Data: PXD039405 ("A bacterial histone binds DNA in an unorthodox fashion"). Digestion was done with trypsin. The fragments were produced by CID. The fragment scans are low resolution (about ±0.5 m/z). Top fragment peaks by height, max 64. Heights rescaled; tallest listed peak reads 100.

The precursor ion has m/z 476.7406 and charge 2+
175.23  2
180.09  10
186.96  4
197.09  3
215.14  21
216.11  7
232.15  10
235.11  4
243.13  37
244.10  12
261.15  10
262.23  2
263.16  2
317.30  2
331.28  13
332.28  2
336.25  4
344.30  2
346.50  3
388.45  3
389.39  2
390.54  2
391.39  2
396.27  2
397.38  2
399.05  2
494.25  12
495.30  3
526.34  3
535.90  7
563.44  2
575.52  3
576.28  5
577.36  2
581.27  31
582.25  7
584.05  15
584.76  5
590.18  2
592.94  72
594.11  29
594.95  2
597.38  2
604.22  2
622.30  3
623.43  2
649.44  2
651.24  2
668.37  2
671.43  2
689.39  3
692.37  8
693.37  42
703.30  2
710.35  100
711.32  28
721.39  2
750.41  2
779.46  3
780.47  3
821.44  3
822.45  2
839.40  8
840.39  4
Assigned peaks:
y1: 175.23
a2 or y2-NH3: 215.14
y2: 232.15
b2: 243.13
y3: 331.28
y4: 494.25
y4 13C: 495.30
y5: 581.27
y5 13C: 582.25
b5-H2O: 604.22
b5: 622.30
y6-H2O: 692.37
y6-NH3 or a6: 693.37
b6-H2O: 703.30
y6: 710.35
y6 13C: 711.32
y7-H2O: 821.44
y7: 839.40
y7 13C: 840.39
Possible identities:
1. LEESYVGR (confidence 0.99)
Mods: none
Theoretical neutral mass: 951.4662 Da
Precursor mass error: +0.5 ppm
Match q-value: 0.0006
Protein: Ferrous iron transporter B (B9G79_09750, A0A1Z3N8N9)
Taxon: Bdellovibrio bacteriovorus
Residues whose order the peaks leave open: none